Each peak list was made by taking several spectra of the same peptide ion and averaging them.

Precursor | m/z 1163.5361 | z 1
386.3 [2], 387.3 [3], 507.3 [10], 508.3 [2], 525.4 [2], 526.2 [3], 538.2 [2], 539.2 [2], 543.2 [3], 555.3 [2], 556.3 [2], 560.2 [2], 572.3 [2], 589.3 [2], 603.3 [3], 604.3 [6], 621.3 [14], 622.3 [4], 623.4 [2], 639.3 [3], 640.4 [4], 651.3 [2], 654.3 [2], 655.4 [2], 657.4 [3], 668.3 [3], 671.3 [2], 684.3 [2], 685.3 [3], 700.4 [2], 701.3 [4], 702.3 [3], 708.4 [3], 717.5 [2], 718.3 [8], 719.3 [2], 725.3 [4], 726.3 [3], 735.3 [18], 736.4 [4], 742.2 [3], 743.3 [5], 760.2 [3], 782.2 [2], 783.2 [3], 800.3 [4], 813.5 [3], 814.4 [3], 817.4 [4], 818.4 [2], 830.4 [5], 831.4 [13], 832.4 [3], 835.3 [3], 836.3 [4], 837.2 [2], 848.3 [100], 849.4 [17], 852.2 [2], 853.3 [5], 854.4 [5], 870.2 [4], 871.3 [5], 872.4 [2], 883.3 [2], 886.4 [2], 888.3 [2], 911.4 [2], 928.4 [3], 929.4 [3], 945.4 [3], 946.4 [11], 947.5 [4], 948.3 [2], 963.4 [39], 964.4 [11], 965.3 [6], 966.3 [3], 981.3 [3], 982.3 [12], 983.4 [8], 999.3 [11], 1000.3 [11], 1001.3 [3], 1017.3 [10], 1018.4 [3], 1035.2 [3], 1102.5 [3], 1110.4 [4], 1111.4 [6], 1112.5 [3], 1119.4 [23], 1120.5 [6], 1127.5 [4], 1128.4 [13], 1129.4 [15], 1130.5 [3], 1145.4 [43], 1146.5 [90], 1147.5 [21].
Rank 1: TVDLNNCQEK
ID confidence: firm, 99%
Not ruled out: none
Mods: none
Elemental formula: C46H78N14O19S
Calculated monoisotopic mass: 1162.5288 Da
Bonds covered: 6 of 9
From protein: Vitellogenin-2 (VTG2, P02845)
Protein positions: 182-191
Protein's organism: Gallus gallus
Ions assigned:
y4: 507.3
y5: 621.3
y6: 735.3
y7: 848.3
y8: 963.4
b9: 1017.3
y6-NH3: 718.3
y7-NH3: 831.4
y8-NH3: 946.4
b9-H2O: 999.3
prec-H2O: 1145.4
prec-NH3: 1146.5
y4 isotope: 508.3
y5 isotope: 622.3
y6-NH3 isotope: 719.3
y6 isotope: 736.4
y7-NH3 isotope: 832.4
y7 isotope: 849.4
y8-NH3 isotope: 947.5
y8 isotope: 964.4
b9 isotope: 1018.4

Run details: Sample source (organism): Gallus gallus. Which fragmentation method? CID. Low-resolution MS/MS; allow 0.5 m/z on fragment masses.